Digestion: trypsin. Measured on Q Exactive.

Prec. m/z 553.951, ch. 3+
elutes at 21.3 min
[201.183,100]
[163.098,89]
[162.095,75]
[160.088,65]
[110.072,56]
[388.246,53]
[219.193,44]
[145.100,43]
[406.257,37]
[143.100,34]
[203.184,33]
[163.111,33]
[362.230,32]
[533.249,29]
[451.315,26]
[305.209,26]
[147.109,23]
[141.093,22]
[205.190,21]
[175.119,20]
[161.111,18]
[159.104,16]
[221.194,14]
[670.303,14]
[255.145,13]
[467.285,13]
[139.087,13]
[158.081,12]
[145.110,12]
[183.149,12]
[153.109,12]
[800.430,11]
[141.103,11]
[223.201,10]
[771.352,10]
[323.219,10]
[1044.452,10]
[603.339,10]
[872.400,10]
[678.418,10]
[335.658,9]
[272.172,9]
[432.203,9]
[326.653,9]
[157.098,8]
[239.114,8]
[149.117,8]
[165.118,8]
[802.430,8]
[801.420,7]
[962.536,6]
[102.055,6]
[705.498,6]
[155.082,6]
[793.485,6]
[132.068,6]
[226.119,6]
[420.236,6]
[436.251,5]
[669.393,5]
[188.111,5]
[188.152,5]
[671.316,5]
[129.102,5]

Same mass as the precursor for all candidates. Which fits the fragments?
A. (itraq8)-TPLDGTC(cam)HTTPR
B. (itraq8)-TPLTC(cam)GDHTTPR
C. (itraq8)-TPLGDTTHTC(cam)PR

C; (itraq8)-TPLGDTTHTC(cam)PR. Match counts for b and y ions: 6 for A, 4 for B and 10 for C.

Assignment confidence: 99%
What each peak is: H immonium 110.072; y1+ 175.119; y2-NH3+ 255.145; y2+ 272.172; y5-H2O++ 326.653; y5++ 335.658; b1+ 406.257; y3+ 432.203; y4+ 533.249; y5+ 670.303; y6+ 771.352; y7+ 872.400; y9+ 1044.452